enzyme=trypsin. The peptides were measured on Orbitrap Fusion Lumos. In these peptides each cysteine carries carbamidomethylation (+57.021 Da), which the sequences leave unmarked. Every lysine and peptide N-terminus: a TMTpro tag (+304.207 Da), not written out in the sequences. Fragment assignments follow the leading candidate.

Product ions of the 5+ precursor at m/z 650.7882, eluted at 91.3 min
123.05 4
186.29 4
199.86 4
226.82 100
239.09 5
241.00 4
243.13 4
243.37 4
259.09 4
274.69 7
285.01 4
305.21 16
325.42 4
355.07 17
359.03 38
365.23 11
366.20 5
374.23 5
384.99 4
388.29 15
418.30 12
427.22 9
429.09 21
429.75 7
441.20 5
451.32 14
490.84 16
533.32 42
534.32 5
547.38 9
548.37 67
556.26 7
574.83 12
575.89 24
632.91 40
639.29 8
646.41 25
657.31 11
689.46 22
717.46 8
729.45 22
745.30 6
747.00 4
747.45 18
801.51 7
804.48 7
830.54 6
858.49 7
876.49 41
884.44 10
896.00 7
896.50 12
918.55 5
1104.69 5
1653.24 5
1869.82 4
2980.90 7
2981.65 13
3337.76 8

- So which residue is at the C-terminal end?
  Lysine, symbol K.

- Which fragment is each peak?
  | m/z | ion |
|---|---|
| 451.32 | y(1) |
| 548.37 | y(2) |
| 274.69 | y(2)++ |
| 490.84 | y(3)++ |
| 547.38 | y(4)++ |
| 575.89 | y(5)++ |
| 632.91 | y(6)++ |
| 689.46 | y(7)++ |
| 418.30 | b(1) |
| 533.32 | b(2) |
| 646.41 | b(3) |
| 747.45 | b(4) |
| 876.49 | b(5) |
| 801.51 | y(9)-NH3++ |
| 729.45 | b(4)-H2O |
| 858.49 | b(5)-H2O |
| 243.13 | int IE |
| 259.09 | int EE |
| 427.22 | int EPSI |
| 556.26 | int PSIEE |
| 657.31 | int PSIEET |
| 717.46 | int NGLK |
| 305.21 | whole tag |

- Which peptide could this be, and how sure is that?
  IDITEPSIEETVQIINGLKPK (confident)

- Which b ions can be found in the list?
  b1, b2, b3, b4 and b5.

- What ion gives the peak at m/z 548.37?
  The ion observed at m/z 548.37 is y(2). It represents the last 2 residues (PK), charge 1+.

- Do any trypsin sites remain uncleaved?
  No missed sites.